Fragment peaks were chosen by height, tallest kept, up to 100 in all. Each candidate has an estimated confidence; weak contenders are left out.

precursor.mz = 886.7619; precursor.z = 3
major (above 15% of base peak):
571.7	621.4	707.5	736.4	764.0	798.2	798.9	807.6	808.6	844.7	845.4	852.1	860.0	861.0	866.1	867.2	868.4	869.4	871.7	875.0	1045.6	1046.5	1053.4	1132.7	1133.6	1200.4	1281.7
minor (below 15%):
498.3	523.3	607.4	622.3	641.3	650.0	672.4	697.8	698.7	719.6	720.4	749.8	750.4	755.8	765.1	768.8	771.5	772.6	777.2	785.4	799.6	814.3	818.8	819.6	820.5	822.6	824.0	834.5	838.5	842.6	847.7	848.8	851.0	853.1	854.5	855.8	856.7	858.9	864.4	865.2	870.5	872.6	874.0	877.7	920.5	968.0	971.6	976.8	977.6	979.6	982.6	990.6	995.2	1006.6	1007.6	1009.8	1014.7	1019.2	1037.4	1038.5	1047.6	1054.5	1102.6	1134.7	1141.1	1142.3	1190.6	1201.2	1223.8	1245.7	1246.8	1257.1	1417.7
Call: DTSNH(+57.02)FHVFVGDLSPEITTEDIK (prob. 0.20); or DTSNHFH(+57.02)VFVGDLSPEITTEDIK (prob. 0.20); or (+57.02)-DTSNHFHVFVGDLSPEITTEDIK (prob. 0.15); or D(+57.02)TSNHFHVFVGDLSPEITTEDIK (prob. 0.05)
The peaks do not settle the modification site.
Annotation, taking the likeliest candidate:
  498.3 b8++
  571.7 b9++
  621.4 b10++
  650.0 b11++
  707.5 b12++
  764.0 b13++
  807.6 b14++
  819.6 y7
  920.5 b16++
  968.0 b17-H2O++
  1045.6 y9
  1046.5 y9 isotope
  1132.7 y10
  1133.6 y10 isotope
  1200.4 b21++
  1245.7 y11
  1246.8 y11 isotope
  1417.7 y13

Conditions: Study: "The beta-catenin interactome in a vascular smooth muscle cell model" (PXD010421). Source organism: Rattus norvegicus. Recorded for this sample: strain: A10 (ATCC CRL-1476); material: aortic vascular smooth muscle cells; medium: high glucose DMEM with 10% fetal bovine serum; treatment: rabbit serum control pull-down; extract: immunoprecipitate eluate. Proteins were proteolysed with trypsin. These are CID spectra acquired on LTQ Orbitrap Elite. The fragment scans are low resolution (about ±0.5 m/z).